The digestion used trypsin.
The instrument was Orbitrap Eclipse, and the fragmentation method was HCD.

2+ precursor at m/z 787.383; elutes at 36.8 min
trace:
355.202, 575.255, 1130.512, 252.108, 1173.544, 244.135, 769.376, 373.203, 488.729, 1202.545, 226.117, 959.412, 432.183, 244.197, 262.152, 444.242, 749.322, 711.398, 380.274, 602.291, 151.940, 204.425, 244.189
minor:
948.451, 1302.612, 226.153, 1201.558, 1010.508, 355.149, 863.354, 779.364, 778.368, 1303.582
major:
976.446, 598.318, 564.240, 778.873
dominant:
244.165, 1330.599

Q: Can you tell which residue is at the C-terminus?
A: K, lysine.

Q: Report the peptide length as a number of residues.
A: Length: 14 residues.

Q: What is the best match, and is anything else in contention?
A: {"RYEDGQNLPGAEPK": "confident, 99%"}

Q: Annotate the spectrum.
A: 226.117 is internal PGA; 226.153 is y2-H2O+; 244.165 is y2+; 355.202 is y3-H2O+; 373.203 is y3+; 432.183 is b7++; 444.242 is y4+; 488.729 is b8++; 564.240 is b4+; 598.318 is y6+; 711.398 is y7+; 749.322 is b6+; 778.368 is precursor-H2O++; 778.873 is precursor-NH3++; 863.354 is b7+; 948.451 is a8+; 959.412 is b8-NH3+; 976.446 is b8+; 1010.508 is y10+; 1130.512 is b10+; 1201.558 is b11+; 1330.599 is b12+

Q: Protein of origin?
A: Myb-binding protein 1A isoform X3 (Mybbp1a, A0A9J7GDD4), residues 942 to 955 (other genes whose proteins hold it: 1).